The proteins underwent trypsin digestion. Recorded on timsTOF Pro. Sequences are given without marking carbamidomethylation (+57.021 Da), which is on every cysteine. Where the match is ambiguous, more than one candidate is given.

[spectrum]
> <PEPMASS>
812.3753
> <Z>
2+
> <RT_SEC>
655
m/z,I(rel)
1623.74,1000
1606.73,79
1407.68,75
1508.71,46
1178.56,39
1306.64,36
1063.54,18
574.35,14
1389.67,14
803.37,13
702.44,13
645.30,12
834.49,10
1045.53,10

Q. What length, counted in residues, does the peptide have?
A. Length: 14 residues.

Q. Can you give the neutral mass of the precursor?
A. 1622.736 Da, found by subtracting 1.00728 from the m/z and multiplying the difference by 2.

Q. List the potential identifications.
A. DTTQDDDMKQSIVK (0.99)

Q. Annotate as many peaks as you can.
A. y5 (574.35) | y6 (702.44) | y9 (1063.54) | y10 (1178.56) | y11 (1306.64) | y12 (1407.68) | y13 (1508.71) | y9-H2O (1045.53) | y11-NH3^2+ (645.30) | y12-H2O (1389.67) | prec-H2O^2+ (803.37) | prec (1623.74)

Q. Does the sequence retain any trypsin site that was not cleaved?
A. 1, after K9.